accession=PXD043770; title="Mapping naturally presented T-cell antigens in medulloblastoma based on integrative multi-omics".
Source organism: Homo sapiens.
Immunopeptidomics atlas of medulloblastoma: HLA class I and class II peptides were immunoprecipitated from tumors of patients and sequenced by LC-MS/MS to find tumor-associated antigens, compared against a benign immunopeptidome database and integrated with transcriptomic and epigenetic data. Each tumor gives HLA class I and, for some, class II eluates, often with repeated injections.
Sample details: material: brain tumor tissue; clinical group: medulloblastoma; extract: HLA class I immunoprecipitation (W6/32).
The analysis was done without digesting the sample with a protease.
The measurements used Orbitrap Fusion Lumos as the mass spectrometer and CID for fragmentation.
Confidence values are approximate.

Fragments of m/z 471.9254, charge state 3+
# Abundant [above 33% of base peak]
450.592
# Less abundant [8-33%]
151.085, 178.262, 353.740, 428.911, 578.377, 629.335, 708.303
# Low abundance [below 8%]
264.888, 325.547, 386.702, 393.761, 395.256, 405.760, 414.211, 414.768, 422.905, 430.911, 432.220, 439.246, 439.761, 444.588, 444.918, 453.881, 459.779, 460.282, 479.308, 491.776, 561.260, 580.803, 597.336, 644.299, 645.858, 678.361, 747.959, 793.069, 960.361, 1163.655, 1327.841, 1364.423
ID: RPPKVKM[+15.9949]EQRE
Confidence in the match: 99%
Modified residues: oxidation on M7
Monoisotopic mass: 1412.7558 Da
Bonds covered: 7 of 10
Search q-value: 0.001
Residues whose order the peaks leave open: P3-K4, Q9-E11
Peak annotations:
  450.592 precursor-CH4SO^3
  629.335 y10^2
  353.740 b6^2
  708.303 y5
  578.377 b5
  644.299 y5-CH4SO
  432.220 y3
  597.336 y10-CH4SO^2
  561.260 y4
  491.776 b8^2
  479.308 b4
  414.211 y3-H2O
  580.803 y9^2